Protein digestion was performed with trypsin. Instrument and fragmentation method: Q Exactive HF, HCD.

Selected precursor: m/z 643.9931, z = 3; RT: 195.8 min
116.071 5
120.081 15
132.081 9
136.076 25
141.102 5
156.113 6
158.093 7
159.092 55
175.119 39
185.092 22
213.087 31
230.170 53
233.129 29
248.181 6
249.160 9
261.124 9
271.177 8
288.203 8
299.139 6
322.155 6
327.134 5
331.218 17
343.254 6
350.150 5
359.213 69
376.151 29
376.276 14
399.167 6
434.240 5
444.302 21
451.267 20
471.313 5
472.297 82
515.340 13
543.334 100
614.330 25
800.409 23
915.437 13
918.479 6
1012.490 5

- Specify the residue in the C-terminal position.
  Arginine, written R.

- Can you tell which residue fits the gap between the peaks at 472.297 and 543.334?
  Gap: 71.037 | Match: alanine (A) | Residue mass: 71.037

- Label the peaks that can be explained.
  Y immonium 136.076
y1-NH3 158.093
W immonium 159.092
y1 175.119
internal DP-CO 185.092
internal DP 213.087
whole tag 230.170
internal PY-CO 233.129
internal PY 261.124
y2-NH3 271.177
y2 288.203
internal YY-CO 299.139
internal WY-CO 322.155
internal YY 327.134
a1 331.218
internal WY 350.150
b1 359.213
internal PYD 376.151
internal PDW 399.167
y3-NH3 434.240
a2 444.302
y3 451.267
b2 472.297
a3 515.340
b3 543.334
y4 614.330
y5 800.409
y6 915.437
b6 918.479
y7 1012.490

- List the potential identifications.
  [TMT6plex]-ELAPYDPDWYYIR
Certainty: very strong, 99%